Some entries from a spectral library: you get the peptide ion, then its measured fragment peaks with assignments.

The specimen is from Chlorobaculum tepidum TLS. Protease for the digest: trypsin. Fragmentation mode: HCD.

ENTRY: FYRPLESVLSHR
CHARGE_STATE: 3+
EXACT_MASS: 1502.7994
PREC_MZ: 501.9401
183.148; 126
184.108; 136
186.087; 119
188.074; 229
189.102; 113
199.180; 120
201.123; 144
207.113; 177
211.144; 135
212.103; 160
215.139; 266
217.081; 115
217.097; 143
228.135; 132
233.095; 267
233.165; 144
254.152; 123
256.651; 166 y4^2
279.638; 130
294.181; 119
297.192; 295
299.172; 189
303.145; 108
310.176; 390
312.178; 203 y2
318.143; 124
325.189; 233
330.308; 116
331.125; 147
349.698; 137 y6^2
358.251; 123
360.856; 134
360.916; 120
361.199; 117
371.708; 175
399.210; 608 y3
402.163; 270
418.220; 211
441.252; 118
445.237; 402
467.240; 131 b3
489.199; 115
512.294; 689 y4
533.806; 110
548.260; 120
565.288; 999
611.364; 139 y5
659.349; 109
677.376; 151 b5
678.373; 462
698.396; 250 y6
742.411; 168
749.408; 150
806.417; 221 b6
826.034; 135
827.433; 161 y7
863.403; 157
865.458; 150 a7
875.441; 274 b7-H2O
889.468; 496
893.449; 436 b7
964.524; 153 a8
992.520; 291 b8
1000.463; 209
END
Probability correct: 0.99

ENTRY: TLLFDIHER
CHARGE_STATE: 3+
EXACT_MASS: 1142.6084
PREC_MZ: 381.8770
187.144; 999 a2
197.128; 49 b2-H2O
199.180; 90
200.139; 50
201.123; 116
215.139; 87 b2
221.114; 45 y3^2
233.165; 168
235.108; 64 internal FD-CO
251.150; 79 internal IH
263.102; 94 internal FD
267.109; 56 internal HE
277.656; 73 y4^2
284.125; 78
304.161; 138 y2
424.194; 95 y3-NH3
441.221; 279 y3
535.260; 75
554.305; 316 y4
563.258; 106
669.331; 434 y5
804.081; 50
816.399; 224 y6
1002.267; 71
END
Probability correct: 0.99

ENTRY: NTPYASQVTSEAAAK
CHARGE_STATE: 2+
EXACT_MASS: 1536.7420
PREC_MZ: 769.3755
184.238; 18
188.103; 46 a2
189.613; 17
211.023; 20
216.098; 28 b2
218.150; 22 y2
261.123; 43
289.187; 21 y3
319.222; 21
322.189; 40
332.158; 26
337.858; 25
351.204; 37
380.874; 22
420.188; 33
482.940; 20
520.463; 21
551.282; 37
620.279; 61
677.341; 40 y7
678.301; 41
678.358; 36
688.302; 27
705.334; 999
776.411; 26 y8
991.500; 51 y10
1059.588; 30
1062.542; 36 y11
1225.600; 40 y12
1322.664; 44 y13
END
Probability correct: 0.99

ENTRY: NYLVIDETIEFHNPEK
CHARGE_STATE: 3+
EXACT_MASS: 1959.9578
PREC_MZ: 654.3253
185.092; 90
185.165; 510
197.128; 609
213.087; 146
213.160; 284
215.139; 754
223.155; 86
225.124; 262
226.118; 102
229.118; 137
233.092; 214
243.134; 435
245.077; 90
250.119; 999 a2
252.109; 113
278.114; 364 b2
312.156; 174
326.171; 266
328.187; 140 internal VID
346.125; 92 internal DET
354.167; 362
372.177; 284
373.209; 193 y3
391.198; 338 b3
399.178; 76 internal FHN
421.223; 78
439.256; 77
441.199; 172
457.229; 76 internal VIDE
459.210; 105 internal IDET
467.250; 160
485.259; 87
487.253; 166 y4
549.283; 190
600.296; 98
613.343; 325
620.317; 89
623.785; 82
624.312; 133 y5
632.297; 209
677.341; 550
679.817; 109 y11^2
736.358; 102 y12^2
736.861; 114 y12^2 iso1
760.379; 103
771.379; 227 y6
794.464; 78
810.422; 154
824.381; 110
874.422; 277
900.422; 328 y7
923.507; 83
938.422; 221
939.464; 152
985.455; 95
986.437; 239
1003.466; 282
1013.507; 229 y8
1050.446; 102
1067.465; 283
1114.554; 158 y9
1243.598; 106 y10
1358.626; 265 y11
1471.712; 97 y12
END
Probability correct: 0.99